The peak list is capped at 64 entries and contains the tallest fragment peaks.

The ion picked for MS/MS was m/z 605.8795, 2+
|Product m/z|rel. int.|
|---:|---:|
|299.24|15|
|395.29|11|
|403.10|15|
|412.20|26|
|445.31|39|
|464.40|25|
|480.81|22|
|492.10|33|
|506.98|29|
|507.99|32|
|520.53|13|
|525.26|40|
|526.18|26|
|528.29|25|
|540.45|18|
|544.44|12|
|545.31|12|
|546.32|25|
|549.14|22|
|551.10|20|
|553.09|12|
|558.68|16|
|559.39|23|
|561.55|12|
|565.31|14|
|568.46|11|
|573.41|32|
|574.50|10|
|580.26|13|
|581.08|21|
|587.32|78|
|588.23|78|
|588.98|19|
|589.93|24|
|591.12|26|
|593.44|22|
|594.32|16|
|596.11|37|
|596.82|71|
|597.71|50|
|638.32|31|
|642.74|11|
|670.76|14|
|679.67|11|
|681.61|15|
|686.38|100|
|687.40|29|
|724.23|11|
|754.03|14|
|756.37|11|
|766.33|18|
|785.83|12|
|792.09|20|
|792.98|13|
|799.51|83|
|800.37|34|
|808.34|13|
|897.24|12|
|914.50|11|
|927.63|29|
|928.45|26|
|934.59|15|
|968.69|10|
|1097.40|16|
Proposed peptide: IGIQIIQNALK
Match probability: 0.99
Molecular formula: C55H99N15O15; Theoretical neutral mass: 1209.7445 Da; Precursor mass error: -0.0 ppm; Explained intensity: 37%; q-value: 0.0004; Protein match: Uncharacterized protein (KP509_20G020600, A0A8T2SFS1); Organism: Ceratopteris richardii
Fragment matches: y4 = 445.31; y5 = 573.41; y6 = 686.38; y7 = 799.51; y8 = 927.63; y8++ = 464.40; b4 = 412.20; b5 = 525.26; b6 = 638.32; b7 = 766.33; b4-NH3 = 395.29; b9-NH3 = 934.59; p-H2O++ = 596.82; y5 13C = 574.50; y6 13C = 687.40; y7 13C = 800.37

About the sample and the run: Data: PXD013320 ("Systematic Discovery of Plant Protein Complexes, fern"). Sample species: Ceratopteris richardii. Sample details: run type: fraction series; material: frond extract; extract: native extract, size exclusion chromatography. The protease here was trypsin. Tandem mass spectra were obtained on Orbitrap Fusion. Fragment masses are of low resolution, good to about 0.5 m/z.